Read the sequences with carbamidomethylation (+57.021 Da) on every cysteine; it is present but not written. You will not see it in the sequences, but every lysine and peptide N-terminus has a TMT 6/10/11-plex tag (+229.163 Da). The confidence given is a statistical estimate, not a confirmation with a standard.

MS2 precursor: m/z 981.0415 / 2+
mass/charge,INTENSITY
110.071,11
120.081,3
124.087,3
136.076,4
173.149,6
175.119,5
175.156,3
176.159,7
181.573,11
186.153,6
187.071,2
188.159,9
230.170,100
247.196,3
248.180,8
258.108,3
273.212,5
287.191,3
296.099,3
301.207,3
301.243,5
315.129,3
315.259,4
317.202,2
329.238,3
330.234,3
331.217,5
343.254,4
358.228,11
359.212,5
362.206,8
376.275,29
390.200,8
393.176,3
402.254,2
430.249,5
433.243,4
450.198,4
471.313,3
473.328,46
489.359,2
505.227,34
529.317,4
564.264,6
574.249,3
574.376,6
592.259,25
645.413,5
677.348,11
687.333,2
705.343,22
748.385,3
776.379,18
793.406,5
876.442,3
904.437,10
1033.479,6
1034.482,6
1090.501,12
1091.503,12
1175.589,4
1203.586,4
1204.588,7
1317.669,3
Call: CDSLAQEGLLATPK
Conf.: very high
Molecular formula: C79[13C]8H147N19[15N]2O27S
Calculated monoisotopic mass: 1960.0705 Da
Explained intensity: 69%
Bonds covered: 13 of 13
Species: Mus musculus
Measured neutral mass: 1960.068 Da
Ion assignments: 187.071 = int EG | 230.170 = cleaved tag | 258.108 = int QE | 315.129 = int QEG | 362.206 = a1 | 376.275 = y1 | 390.200 = b1 | 473.328 = y2 | 505.227 = b2 | 564.264 = a3 | 574.249 = b3-H2O | 574.376 = y3 | 592.259 = b3 | 645.413 = y4 | 677.348 = a4 | 687.333 = b4-H2O | 705.343 = b4 | 748.385 = a5 | 776.379 = b5 | 876.442 = a6 | 904.437 = b6 | 1033.479 = b7 | 1034.482 = b7 13C | 1090.501 = b8 | 1091.503 = b8 13C | 1175.589 = a9 | 1203.586 = b9

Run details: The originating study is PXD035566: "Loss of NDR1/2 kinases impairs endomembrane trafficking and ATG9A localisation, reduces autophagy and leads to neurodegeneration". Sampled organism(s): Mus musculus. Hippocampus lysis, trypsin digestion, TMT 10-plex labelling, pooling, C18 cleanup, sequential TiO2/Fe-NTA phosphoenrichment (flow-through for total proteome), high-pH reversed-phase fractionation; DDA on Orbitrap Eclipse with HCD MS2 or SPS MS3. The sample: strain: C57BL/6J background; material: hippocampus; time: postnatal day 20; extract: total proteome (phospho-enrichment flow-through), high-pH reversed-phase fraction; tmt mix: 5 control and 5 Ndr1/2 double knockout hippocampi; fraction: high-pH fraction 4. The protein sample was treated with trypsin for digestion. Instrument: Orbitrap Eclipse; fragmentation: HCD.